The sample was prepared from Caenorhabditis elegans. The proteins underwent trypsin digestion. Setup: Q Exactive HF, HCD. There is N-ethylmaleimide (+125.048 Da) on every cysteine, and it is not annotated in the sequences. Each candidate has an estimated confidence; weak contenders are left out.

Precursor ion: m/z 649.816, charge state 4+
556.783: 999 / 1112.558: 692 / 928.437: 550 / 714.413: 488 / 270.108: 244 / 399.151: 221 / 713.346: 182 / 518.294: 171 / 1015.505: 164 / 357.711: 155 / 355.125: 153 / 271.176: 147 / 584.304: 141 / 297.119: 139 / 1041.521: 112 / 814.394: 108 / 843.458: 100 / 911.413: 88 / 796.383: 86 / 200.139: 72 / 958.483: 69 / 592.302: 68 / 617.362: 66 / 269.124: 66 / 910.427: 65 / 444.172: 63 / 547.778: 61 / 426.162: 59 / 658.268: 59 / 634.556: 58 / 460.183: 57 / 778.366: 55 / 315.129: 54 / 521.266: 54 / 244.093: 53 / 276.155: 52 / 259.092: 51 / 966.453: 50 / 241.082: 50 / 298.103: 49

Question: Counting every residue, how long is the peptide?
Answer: 24 residues long.

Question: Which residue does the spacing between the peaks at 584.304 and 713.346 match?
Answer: Measured gap 129.042 versus residue mass 129.043: a match to glutamate (E).

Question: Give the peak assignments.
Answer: b2+ (200.139); int. EE-H2O (241.082); int. EGG (244.093); int. EE (259.092); int. PGD (270.108); b3+ (271.176); y2+ (276.155); int. EGGA (315.129); y5++ (357.711); int. PGDE (399.151); y3+ (518.294); b10++ (521.266); y9-H2O++ (547.778); y9++ (556.783); b6+ (584.304); y10++ (592.302); y4+ (617.362); int. PTDETN (658.268); b7+ (713.346); y5+ (714.413); y14++ (778.366); b8-H2O+ (796.383); b8+ (814.394); y6+ (843.458); b9-H2O+ (910.427); b9-NH3+ (911.413); b9+ (928.437); y7+ (958.483); y8+ (1015.505); b10+ (1041.521); y9+ (1112.558)

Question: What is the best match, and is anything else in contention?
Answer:
  KAAPTDETNIEEGGAPGDEPVK(+114.04)EK - high, 99%

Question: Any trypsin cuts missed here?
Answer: 1 in total, after K1.

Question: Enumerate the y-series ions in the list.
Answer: y2, y3, y4, y5, y6, y7, y8, y9, y10 and y14.

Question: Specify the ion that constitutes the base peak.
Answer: m/z 556.783 represents y9++, namely the last 9 residues (PGDEPVKEK), charge 2+.